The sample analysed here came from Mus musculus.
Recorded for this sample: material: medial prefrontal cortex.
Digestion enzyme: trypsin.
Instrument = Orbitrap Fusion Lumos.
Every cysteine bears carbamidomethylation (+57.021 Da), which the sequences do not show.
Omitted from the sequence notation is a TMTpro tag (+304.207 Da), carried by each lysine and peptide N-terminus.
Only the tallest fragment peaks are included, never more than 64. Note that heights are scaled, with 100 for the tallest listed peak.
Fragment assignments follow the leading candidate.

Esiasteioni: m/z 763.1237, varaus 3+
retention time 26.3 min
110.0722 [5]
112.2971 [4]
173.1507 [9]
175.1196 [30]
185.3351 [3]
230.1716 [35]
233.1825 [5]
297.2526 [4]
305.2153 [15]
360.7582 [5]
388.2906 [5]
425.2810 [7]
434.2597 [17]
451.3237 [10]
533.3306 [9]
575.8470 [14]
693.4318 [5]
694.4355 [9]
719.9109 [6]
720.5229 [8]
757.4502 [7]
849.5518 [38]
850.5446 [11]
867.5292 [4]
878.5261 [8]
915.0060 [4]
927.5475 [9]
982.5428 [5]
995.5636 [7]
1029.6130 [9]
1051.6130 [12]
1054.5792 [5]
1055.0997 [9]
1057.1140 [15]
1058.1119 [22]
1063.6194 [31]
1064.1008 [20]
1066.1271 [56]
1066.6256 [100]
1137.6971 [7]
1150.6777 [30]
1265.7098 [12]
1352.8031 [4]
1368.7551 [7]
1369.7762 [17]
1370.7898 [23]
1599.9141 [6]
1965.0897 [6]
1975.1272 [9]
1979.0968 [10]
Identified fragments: 175.1196 (y1 +R), 360.7582 (y3²⁺ +KL), 849.5518 (y4 +E), 425.2810 (y4²⁺), 1051.6130 (y6 +SD), 1150.6777 (y7 +V), 575.8470 (y7²⁺), 1265.7098 (y8 +D), 927.5475 (y11²⁺ +VGK), 434.2597 (b1 +E), 533.3306 (b2 +V), 1137.6971 (b5 +GKD), 719.9109 (b8²⁺ +VSD), 1057.1140 (b11²⁺ +EKL), 757.4502 (precursor-NH3³⁺), 305.2153 (cleaved tag)
Sequence: EVGKDVSDEKLR - very high, 99%
Error: +5.6 ppm
Cleavages seen: 8 of 11
Taxon: Mus musculus
Neutral mass: 2286.349 Da
Stretches of unproven order: G3-K4, S7-D8, K10-L11